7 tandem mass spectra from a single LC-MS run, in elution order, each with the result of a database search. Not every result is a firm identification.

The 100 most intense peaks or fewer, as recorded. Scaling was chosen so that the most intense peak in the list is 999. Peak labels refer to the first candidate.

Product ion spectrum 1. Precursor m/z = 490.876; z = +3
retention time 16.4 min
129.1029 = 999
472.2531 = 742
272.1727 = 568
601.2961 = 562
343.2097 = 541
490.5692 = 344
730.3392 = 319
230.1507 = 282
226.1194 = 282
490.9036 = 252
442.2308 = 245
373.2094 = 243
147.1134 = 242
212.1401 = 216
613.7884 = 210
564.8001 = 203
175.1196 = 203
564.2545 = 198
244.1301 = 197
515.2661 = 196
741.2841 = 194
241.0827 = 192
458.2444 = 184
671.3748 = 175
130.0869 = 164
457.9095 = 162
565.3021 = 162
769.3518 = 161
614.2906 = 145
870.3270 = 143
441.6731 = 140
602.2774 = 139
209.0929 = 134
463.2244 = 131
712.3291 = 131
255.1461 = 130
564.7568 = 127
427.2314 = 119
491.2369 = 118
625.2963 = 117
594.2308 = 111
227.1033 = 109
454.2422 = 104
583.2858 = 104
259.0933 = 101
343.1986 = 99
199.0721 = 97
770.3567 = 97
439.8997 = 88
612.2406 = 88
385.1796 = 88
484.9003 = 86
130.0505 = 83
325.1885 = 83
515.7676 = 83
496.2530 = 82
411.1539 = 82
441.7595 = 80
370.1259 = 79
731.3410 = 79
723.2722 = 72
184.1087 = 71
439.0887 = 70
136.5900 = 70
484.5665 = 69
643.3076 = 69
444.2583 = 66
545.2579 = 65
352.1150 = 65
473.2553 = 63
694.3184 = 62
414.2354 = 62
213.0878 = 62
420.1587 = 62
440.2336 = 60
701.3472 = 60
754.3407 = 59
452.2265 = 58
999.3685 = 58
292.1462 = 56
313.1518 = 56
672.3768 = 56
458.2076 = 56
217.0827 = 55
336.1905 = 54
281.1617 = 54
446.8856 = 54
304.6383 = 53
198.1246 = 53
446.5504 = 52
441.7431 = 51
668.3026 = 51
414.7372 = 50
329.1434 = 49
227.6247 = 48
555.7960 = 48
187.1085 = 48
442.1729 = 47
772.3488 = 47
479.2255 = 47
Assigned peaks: 136.5900 [y2(2+)], 175.1196 [y1], 212.1401 [b2-H2O], 227.6247 [y4-H2O(2+)], 230.1507 [b2], 255.1461 [y2-NH3], 272.1727 [y2], 292.1462 [y5-H2O(2+)], 343.2097 [y3], 427.2314 [b4-H3PO4], 454.2422 [y4-H2O], 472.2531 [y4], 473.2553 [y4 M+1], 583.2858 [y5-H2O], 594.2308 [b5-H2O], 601.2961 [y5], 612.2406 [b5], 643.3076 [b6-H3PO4], 712.3291 [y6-H2O], 723.2722 [b6-H2O], 730.3392 [y6], 731.3410 [y6 M+1], 741.2841 [b6], 772.3488 [b7-H3PO4], 870.3270 [b7], 999.3685 [b8]
Likeliest peptide: KTS[Phospho]QSEEEEAPR
Conf.: probable, 90%

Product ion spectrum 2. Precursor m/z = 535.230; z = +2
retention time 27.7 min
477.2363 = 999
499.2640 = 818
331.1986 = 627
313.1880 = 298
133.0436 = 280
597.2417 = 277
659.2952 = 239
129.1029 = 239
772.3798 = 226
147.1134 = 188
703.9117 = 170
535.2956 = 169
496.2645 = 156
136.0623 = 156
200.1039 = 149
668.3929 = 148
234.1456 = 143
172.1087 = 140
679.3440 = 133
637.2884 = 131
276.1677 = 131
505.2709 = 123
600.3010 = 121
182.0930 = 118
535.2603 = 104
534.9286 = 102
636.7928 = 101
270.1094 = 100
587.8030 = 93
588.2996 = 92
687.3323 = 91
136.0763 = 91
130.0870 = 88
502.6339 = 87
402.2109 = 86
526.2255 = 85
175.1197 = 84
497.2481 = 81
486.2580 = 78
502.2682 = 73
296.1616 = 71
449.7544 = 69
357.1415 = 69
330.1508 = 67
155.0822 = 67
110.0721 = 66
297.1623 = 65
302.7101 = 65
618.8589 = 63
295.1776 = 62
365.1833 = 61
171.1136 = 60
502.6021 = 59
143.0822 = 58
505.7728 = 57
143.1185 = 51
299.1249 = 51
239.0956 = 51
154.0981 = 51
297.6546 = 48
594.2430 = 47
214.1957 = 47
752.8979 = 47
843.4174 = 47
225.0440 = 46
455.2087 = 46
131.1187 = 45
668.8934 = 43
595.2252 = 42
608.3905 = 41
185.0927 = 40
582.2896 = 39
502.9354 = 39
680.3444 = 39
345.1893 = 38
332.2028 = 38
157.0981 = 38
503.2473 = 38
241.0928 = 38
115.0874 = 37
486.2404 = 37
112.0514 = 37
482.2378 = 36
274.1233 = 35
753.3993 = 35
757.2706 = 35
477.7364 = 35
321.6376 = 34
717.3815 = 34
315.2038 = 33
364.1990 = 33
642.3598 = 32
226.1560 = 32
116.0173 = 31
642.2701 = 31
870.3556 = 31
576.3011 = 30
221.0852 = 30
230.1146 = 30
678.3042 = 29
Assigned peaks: 133.0436 [imm C(cam)], 172.1087 [a2], 175.1197 [y1], 182.0930 [b2-H2O], 200.1039 [b2], 276.1677 [y2], 295.1776 [b3-H2O], 296.1616 [b3-NH3], 299.1249 [y5(2+)], 313.1880 [b3], 330.1508 [y6-H3PO4(2+)], 345.1893 [y3-H3PO4], 402.2109 [y4-H3PO4], 455.2087 [b4-H2O], 486.2404 [precursor-H3PO4(2+)], 499.2640 [y5-H3PO4], 526.2255 [precursor-H2O(2+)], 597.2417 [y5], 659.2952 [y6-H3PO4], 757.2706 [y6], 772.3798 [y7-H3PO4], 843.4174 [y8-H3PO4], 870.3556 [y7]
Likeliest peptide: QALC[Carbamidomethyl]PGS[Phospho]TR
Conf.: confident, 98%

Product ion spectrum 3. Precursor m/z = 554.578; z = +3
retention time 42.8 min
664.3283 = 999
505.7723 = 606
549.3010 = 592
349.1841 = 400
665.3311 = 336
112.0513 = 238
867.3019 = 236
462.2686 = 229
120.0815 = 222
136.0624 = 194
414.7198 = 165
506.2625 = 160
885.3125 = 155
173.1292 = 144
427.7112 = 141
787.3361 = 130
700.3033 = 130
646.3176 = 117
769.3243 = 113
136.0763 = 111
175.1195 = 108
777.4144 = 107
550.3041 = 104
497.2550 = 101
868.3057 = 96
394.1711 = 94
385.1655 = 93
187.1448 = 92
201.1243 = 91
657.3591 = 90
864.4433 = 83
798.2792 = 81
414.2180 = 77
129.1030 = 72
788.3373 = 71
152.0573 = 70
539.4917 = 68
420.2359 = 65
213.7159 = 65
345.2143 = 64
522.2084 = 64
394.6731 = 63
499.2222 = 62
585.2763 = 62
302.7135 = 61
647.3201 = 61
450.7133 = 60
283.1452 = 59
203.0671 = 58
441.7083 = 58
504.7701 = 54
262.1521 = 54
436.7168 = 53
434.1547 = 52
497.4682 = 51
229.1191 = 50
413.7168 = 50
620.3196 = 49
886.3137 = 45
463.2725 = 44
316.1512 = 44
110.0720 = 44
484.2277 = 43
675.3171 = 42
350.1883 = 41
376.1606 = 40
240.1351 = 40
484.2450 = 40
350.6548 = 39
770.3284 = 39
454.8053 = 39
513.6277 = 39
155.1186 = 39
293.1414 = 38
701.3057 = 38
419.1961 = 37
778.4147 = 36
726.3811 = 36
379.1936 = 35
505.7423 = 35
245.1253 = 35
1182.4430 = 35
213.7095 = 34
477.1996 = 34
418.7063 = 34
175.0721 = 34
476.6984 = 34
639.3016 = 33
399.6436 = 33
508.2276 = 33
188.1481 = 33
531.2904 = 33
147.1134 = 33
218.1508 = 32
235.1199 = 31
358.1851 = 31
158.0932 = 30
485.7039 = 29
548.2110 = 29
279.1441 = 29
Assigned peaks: 158.0932 [y1-NH3], 173.1292 [int. SL-CO], 175.0721 [int. SS], 175.1195 [y1], 201.1243 [int. SL], 203.0671 [int. DS], 229.1191 [int. LD], 245.1253 [y2-NH3], 262.1521 [y2], 293.1414 [b6-H3PO4(2+)], 316.1512 [int. DSL], 349.1841 [y3], 350.1883 [y3 M+1], 350.6548 [b7-H3PO4(2+)], 358.1851 [b3], 394.1711 [b8-H3PO4(2+)], 394.6731 [b8-H3PO4(2+) M+1], 399.6436 [b7(2+)], 434.1547 [b8-H2O(2+)], 450.7133 [b9-H3PO4(2+)], 462.2686 [y4], 463.2725 [y4 M+1], 484.2277 [b5-H3PO4], 508.2276 [b10-H3PO4(2+)], 531.2904 [y5-H2O], 548.2110 [b10-H2O(2+)], 549.3010 [y5], 550.3041 [y5 M+1], 585.2763 [b6-H3PO4], 646.3176 [y6-H2O], 647.3201 [y6-H2O M+1], 664.3283 [y6], 665.3311 [y6 M+1], 700.3033 [b7-H3PO4], 701.3057 [b7-H3PO4 M+1], 777.4144 [y7], 778.4147 [y7 M+1], 787.3361 [b8-H3PO4], 788.3373 [b8-H3PO4 M+1], 798.2792 [b7], 864.4433 [y8], 867.3019 [b8-H2O], 868.3057 [b8-H2O M+1], 885.3125 [b8], 886.3137 [b8 M+1], 1182.4430 [b11-H2O]
Likeliest peptide: SNRGS[Phospho]TDSLDSLSSR
Conf.: probable, 85%
Competing matches: SNRGST[Phospho]DSLDSLSSR, unlikely, 10%
These differ only in where the modification sits.

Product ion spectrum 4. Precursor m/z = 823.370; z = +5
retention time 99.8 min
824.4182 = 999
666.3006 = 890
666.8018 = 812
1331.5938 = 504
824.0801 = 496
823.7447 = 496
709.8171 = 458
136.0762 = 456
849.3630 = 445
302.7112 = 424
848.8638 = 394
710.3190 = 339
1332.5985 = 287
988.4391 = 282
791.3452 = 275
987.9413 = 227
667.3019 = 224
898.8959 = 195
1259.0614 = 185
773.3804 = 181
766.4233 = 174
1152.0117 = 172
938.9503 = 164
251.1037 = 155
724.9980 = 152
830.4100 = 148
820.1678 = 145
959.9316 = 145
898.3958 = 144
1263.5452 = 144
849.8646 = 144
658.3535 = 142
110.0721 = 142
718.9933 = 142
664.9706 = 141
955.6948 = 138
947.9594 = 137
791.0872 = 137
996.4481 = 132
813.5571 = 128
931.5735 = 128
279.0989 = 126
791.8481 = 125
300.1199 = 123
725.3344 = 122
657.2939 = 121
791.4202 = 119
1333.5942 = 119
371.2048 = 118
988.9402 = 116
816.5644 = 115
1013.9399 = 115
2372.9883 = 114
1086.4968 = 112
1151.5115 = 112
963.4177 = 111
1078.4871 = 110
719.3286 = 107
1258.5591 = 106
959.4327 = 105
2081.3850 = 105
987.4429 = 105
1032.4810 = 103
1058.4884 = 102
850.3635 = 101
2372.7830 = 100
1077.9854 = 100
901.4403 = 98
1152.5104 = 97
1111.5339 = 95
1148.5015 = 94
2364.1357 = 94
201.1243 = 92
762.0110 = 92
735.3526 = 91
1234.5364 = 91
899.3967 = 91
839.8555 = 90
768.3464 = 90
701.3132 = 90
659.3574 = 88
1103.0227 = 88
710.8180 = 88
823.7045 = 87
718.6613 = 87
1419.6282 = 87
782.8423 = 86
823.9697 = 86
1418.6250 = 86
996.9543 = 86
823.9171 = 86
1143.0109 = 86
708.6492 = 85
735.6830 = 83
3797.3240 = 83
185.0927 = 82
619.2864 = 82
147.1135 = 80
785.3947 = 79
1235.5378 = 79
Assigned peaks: 110.0721 [imm H], 136.0762 [imm Y], 147.1135 [y1], 300.1199 [int. PSD], 371.2048 [y3], 657.2939 [y12-H2O(2+)], 658.3535 [y6], 659.3574 [y6 M+1], 666.3006 [y12(2+)], 666.8018 [y12(2+) M+1], 667.3019 [y12(2+) M+2], 709.8171 [y13(2+)], 710.3190 [y13(2+) M+1], 710.8180 [y13(2+) M+2], 773.3804 [y7], 782.8423 [y14-NH3(2+)], 791.3452 [y14(2+)], 791.8481 [y14(2+) M+1], 839.8555 [y15-H2O(2+)], 848.8638 [y15(2+)], 849.3630 [y15(2+) M+1], 849.8646 [y15(2+) M+2], 850.3635 [y15(2+) M+3], 898.3958 [y16(2+)], 898.8959 [y16(2+) M+1], 899.3967 [y16(2+) M+2], 901.4403 [y8], 987.4429 [b19-NH3(2+)], 987.9413 [b19-NH3(2+) M+1], 988.4391 [b19-NH3(2+) M+2], 988.9402 [b19-NH3(2+) M+3], 1032.4810 [y9], 1086.4968 [b21-NH3(2+)], 1234.5364 [y11], 1235.5378 [y11 M+1], 1331.5938 [y12], 1332.5985 [y12 M+1], 1333.5942 [y12 M+2], 1418.6250 [y13], 1419.6282 [y13 M+1]
Likeliest peptide: QS[Phospho]PDHPTVGAGVLHITENGPTEVDYSPSDMQDSSLSHK
Conf.: likely, 65%
Competing matches: QSPDHPT[Phospho]VGAGVLHITENGPTEVDYSPSDMQDSSLSHK, unlikely, 20%
These differ only in where the modification sits.

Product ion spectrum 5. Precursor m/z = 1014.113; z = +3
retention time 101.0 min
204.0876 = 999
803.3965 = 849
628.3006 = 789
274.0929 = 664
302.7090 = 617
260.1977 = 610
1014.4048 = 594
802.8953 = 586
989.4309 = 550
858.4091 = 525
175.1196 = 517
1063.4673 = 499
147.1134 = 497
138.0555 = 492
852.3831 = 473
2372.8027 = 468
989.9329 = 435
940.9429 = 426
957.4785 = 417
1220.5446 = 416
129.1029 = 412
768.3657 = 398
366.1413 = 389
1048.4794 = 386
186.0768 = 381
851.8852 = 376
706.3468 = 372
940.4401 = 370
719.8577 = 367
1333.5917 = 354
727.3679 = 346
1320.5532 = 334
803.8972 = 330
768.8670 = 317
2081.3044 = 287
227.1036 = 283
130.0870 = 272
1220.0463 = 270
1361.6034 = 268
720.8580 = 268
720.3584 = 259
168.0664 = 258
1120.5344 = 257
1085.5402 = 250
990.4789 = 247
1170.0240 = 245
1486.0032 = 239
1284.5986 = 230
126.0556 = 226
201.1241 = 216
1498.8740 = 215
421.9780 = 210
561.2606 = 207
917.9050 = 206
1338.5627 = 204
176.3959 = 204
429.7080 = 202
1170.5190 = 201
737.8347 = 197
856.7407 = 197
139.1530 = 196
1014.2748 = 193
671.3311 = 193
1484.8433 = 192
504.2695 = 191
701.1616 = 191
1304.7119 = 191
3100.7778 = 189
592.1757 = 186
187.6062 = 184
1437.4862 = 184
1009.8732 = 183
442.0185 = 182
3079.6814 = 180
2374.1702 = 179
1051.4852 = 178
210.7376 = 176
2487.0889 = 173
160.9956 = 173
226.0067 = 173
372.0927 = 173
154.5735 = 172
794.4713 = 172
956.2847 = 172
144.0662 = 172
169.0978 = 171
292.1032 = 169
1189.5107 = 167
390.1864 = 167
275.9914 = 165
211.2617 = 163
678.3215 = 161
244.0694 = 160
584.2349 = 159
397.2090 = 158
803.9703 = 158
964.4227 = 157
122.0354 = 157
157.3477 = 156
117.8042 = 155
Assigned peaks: 175.1196 [y1], 429.7080 [y7(2+)], 584.2349 [b7-H2O], 628.3006 [y5], 671.3311 [y11(2+)], 719.8577 [y12(2+)], 720.3584 [y12(2+) M+1], 720.8580 [y12(2+) M+2], 727.3679 [y6], 802.8953 [y14-H3PO4(2+)], 803.3965 [y14-H3PO4(2+) M+1], 803.8972 [y14-H3PO4(2+) M+2], 851.8852 [y14(2+)], 852.3831 [y14(2+) M+1], 858.4091 [y7], 957.4785 [y8], 989.4309 [y17(2+)], 989.9329 [y17(2+) M+1], 1063.4673 [b11], 1085.5402 [y9], 1120.5344 [y20-H3PO4(2+)], 1189.5107 [b13-H2O], 1220.0463 [y21(2+)], 1220.5446 [y21(2+) M+1], 1320.5532 [b14-H2O], 1338.5627 [b14], 1361.6034 [y24(2+)]
Likeliest peptide: SGSSGPETFNVGSMPS[Phospho]PQQQVMVGQMHR
Conf.: probable, 90%

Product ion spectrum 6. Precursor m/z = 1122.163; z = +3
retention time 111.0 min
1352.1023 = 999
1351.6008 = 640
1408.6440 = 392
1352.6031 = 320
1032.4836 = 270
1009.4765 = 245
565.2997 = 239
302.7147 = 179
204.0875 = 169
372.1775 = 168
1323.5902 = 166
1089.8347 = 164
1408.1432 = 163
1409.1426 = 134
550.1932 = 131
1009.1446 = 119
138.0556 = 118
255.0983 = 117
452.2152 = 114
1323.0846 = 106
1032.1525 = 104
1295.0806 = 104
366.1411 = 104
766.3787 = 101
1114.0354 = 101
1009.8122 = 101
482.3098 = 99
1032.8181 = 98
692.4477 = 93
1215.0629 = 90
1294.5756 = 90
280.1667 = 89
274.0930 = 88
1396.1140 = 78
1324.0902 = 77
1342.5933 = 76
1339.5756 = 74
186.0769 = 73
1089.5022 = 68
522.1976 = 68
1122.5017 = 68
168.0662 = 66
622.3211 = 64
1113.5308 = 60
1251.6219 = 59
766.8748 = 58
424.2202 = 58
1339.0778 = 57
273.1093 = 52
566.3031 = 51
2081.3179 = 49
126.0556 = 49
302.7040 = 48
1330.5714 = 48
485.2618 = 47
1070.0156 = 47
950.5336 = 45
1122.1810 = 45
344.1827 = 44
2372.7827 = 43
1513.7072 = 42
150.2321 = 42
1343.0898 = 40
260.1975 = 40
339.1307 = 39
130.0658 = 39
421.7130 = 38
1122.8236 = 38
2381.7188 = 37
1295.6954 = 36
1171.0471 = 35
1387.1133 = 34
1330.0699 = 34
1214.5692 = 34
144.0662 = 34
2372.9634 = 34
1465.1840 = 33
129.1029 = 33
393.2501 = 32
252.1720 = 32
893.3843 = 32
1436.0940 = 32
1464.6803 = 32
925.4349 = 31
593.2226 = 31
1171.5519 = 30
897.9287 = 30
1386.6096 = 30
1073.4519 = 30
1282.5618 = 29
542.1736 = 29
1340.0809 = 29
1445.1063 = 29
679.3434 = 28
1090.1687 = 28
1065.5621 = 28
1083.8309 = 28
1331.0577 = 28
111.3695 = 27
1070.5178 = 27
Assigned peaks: 339.1307 [b4-H3PO4], 452.2152 [b5-H3PO4], 482.3098 [y4], 522.1976 [a5], 550.1932 [b5], 565.2997 [b6-H3PO4], 566.3031 [b6-H3PO4 M+1], 622.3211 [b7-H3PO4], 679.3434 [b8-H3PO4], 692.4477 [y6], 897.9287 [y15(2+)], 950.5336 [y8], 1009.1446 [y28(3+)], 1009.4765 [y28(3+) M+1], 1009.8122 [y28(3+) M+2], 1065.5621 [y9], 1070.0156 [y19(2+)], 1070.5178 [y19(2+) M+1], 1089.5022 [precursor-H3PO4(3+)], 1089.8347 [precursor-H3PO4(3+) M+1], 1090.1687 [precursor-H3PO4(3+) M+2], 1113.5308 [y20(2+)], 1114.0354 [y20(2+) M+1], 1171.0471 [y21(2+)], 1171.5519 [y21(2+) M+1], 1214.5692 [y22(2+)], 1215.0629 [y22(2+) M+1], 1251.6219 [y11], 1294.5756 [y23(2+)], 1295.0806 [y23(2+) M+1], 1323.0846 [y24(2+)], 1323.5902 [y24(2+) M+1], 1324.0902 [y24(2+) M+2], 1342.5933 [y25-H2O(2+)], 1343.0898 [y25-H2O(2+) M+1], 1351.6008 [y25(2+)], 1352.1023 [y25(2+) M+1], 1352.6031 [y25(2+) M+2], 1408.1432 [y26(2+)], 1408.6440 [y26(2+) M+1], 1409.1426 [y26(2+) M+2], 1464.6803 [y27(2+)], 1465.1840 [y27(2+) M+1]
Likeliest peptide: DGS[Phospho]PLLGGC[Carbamidomethyl]SDSSGSLREEEGEDEEPLPPLR
Conf.: confident, 99%

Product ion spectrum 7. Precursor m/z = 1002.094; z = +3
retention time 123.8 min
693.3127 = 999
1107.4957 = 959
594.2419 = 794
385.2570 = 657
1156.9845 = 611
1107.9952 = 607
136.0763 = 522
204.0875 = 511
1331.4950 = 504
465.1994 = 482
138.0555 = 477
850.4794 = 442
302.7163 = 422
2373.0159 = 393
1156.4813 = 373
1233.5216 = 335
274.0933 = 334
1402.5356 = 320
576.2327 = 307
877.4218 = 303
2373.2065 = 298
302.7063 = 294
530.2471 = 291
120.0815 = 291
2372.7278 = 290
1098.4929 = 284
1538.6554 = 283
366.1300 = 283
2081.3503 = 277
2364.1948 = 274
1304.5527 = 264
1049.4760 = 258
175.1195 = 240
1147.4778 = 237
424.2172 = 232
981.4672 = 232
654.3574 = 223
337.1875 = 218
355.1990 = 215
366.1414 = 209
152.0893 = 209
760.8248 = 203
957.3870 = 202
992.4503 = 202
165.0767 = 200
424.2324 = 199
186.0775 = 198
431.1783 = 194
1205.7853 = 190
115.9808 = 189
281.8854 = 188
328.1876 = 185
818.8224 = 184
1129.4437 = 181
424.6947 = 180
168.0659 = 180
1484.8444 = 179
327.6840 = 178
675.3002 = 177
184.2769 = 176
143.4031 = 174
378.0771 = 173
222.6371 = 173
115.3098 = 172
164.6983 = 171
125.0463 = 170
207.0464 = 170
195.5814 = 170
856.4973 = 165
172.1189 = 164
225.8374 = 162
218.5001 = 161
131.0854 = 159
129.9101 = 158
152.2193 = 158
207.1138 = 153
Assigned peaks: 120.0815 [imm F], 136.0763 [imm Y], 175.1195 [y1], 328.1876 [int. VEV], 355.1990 [int. VPAS], 366.1300 [b3], 385.2570 [y3], 431.1783 [int. SDVE], 465.1994 [b4], 576.2327 [b5-H2O], 594.2419 [b5], 675.3002 [b6-H2O], 693.3127 [b6], 818.8224 [y15(2+)], 877.4218 [y8], 992.4503 [y9], 1049.4760 [y10], 1107.4957 [y22-H3PO4(2+)], 1107.9952 [y22-H3PO4(2+) M+1], 1147.4778 [y11-NH3], 1156.4813 [y22(2+)], 1156.9845 [y22(2+) M+1], 1233.5216 [y12-H3PO4], 1304.5527 [y13-H3PO4], 1331.4950 [y12], 1402.5356 [y13], 1538.6554 [y15-H3PO4]
Likeliest peptide: YSDVEVPASVTGYSFAS[Phospho]DGDSGTC[Carbamidomethyl]SPLR
Conf.: possible, 60%
Competing matches: YSDVEVPASVTGYSFASDGDSGTC[Carbamidomethyl]S[Phospho]PLR, unlikely, 20%
These differ only in where the modification sits.

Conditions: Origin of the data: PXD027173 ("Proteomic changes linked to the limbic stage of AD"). Taxon: Homo sapiens. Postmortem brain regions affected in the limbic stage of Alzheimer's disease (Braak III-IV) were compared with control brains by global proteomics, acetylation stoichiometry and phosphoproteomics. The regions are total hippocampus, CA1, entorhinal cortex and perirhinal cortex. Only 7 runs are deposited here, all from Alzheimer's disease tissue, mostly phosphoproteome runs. Experimental condition: material: brain tissue, perirhinal cortex; clinical group: Alzheimer's disease (Braak stage III-IV); extract: Fe(III)-IMAC phosphopeptide enrichment. Enzymatic digestion was performed using trypsin. MS/MS on Q Exactive HF, fragmentation by HCD.